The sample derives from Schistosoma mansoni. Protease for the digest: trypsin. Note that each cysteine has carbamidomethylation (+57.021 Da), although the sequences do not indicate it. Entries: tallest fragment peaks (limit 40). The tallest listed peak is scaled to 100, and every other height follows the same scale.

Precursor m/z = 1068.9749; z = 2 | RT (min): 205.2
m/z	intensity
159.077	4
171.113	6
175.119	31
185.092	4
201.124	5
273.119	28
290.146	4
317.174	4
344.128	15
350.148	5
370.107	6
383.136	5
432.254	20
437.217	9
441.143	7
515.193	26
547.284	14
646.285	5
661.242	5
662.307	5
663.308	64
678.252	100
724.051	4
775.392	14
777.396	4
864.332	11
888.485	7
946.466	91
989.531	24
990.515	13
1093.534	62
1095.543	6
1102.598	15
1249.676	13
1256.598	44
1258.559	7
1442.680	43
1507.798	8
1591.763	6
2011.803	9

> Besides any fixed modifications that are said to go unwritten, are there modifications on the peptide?
No modifications to list.

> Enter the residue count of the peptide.
17 residues in total.

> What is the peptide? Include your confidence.
CVTGNYWYFPSVPEFDR
Confidence: very high

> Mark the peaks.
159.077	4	TG internal
171.113	6	?
175.119	31	y1
185.092	4	PS internal
201.124	5	VT internal
273.119	28	y2-17
290.146	4	y2
317.174	4	?
344.128	15	?
350.148	5	YW internal
370.107	6	?
383.136	5	?
432.254	20	?
437.217	9	y3
441.143	7	?
515.193	26	b5-17
547.284	14	?
646.285	5	y5-17
661.242	5	?
662.307	5	?
663.308	64	y5
678.252	100	b6-17
724.051	4	?
775.392	14	?
777.396	4	?
864.332	11	b7-17
888.485	7	?
946.466	91	y8
989.531	24	?
990.515	13	?
1093.534	62	y9
1095.543	6	?
1102.598	15	?
1249.676	13	?
1256.598	44	y10
1258.559	7	?
1442.680	43	y11
1507.798	8	?
1591.763	6	?
2011.803	9	?

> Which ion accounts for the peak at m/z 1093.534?
Identity of m/z 1093.534: y9 - the last 9 residues (FPSVPEFDR), charge 1+.

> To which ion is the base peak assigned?
m/z 678.252 corresponds to b6-17, i.e. the first 6 residues (CVTGNY), charge 1+ after loss of ammonia.

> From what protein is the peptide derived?
Dyp-type peroxidase (A0A5K4F5W5), residues 346 to 362 (shared; other genes: 2).

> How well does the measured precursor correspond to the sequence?
The error is -2.7 ppm relative to the theoretical m/z of 1068.9778.